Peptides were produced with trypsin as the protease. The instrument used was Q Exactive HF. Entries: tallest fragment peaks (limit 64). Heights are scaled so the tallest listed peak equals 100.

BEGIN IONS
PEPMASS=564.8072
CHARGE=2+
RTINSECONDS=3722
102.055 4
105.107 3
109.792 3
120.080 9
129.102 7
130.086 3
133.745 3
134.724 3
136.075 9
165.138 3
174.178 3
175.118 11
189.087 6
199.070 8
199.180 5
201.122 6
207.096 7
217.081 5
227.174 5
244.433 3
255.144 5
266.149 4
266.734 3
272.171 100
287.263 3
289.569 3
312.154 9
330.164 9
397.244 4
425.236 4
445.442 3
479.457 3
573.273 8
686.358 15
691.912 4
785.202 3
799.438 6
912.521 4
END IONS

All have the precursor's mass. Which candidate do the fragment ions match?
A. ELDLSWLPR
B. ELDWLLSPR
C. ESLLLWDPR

The answer is C. Matched ions (b and y): 2 for A, 2 for B and 8 for C.

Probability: 99%
Fragment assignments: a1 at 102.06; y1 at 175.12; a2 at 189.09; b2-H2O at 199.07; internal-LL-CO at 199.18; internal-SL at 201.12; b2 at 217.08; internal-LL at 227.17; y2-NH3 at 255.14; y2 at 272.17; b3-H2O at 312.15; b3 at 330.16; b4-H2O at 425.24; y4 at 573.27; y5 at 686.36; y6 at 799.44; y7 at 912.52